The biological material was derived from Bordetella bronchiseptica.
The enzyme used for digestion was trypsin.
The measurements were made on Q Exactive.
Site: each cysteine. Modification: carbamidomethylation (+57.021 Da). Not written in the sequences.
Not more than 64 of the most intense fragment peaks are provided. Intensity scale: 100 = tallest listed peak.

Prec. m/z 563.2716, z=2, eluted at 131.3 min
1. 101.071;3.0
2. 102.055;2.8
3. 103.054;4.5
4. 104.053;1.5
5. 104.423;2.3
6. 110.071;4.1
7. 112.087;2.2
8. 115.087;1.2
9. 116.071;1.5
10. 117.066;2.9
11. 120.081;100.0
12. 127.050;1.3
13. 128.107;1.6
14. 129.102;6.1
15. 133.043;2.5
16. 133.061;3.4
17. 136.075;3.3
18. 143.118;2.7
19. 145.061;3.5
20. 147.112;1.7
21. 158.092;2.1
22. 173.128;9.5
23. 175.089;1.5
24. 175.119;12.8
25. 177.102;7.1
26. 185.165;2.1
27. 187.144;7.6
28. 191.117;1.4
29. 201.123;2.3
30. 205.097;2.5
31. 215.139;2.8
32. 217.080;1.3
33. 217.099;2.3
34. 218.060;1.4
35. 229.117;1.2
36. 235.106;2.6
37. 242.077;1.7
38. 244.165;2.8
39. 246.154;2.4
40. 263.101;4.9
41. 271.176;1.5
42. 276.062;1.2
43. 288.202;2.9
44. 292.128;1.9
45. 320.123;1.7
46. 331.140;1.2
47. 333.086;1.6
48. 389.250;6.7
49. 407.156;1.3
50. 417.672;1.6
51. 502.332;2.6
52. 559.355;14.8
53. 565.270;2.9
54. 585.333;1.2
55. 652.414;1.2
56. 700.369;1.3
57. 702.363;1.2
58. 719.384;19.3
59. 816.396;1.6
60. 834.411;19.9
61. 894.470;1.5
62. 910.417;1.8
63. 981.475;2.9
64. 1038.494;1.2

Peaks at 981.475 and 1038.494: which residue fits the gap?
The difference is 57.019, which corresponds to glycine (G), residue mass 57.021.

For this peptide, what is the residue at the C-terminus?
R = arginine.

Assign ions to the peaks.
imm R-17 at 112.087, a2 at 117.066, imm F at 120.081, b2-18 at 127.050, imm C(cam) at 133.043, b2 at 145.061, y1-17 at 158.092, y1 at 175.119, internal GF-28 at 177.102, internal LT-28 at 187.144, internal GF at 205.097, internal LT at 215.139, internal CG at 218.060, internal FD-28 at 235.106, internal FD at 263.101, y2-17 at 271.176, internal DC at 276.062, y2 at 288.202, b3 at 292.128, internal GFD at 320.123, internal CGL at 331.140, internal DCG at 333.086, y3 at 389.250, b4 at 407.156, y4 at 502.332, y5 at 559.355, y6-17 at 702.363, y6 at 719.384, y7-18 at 816.396, y7 at 834.411, y8 at 981.475, y9 at 1038.494

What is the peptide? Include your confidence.
#1 SGFDCGLTLR (firm)

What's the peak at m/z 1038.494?
Assignment for m/z 1038.494: y9, i.e. the last 9 residues (GFDCGLTLR), charge 1+.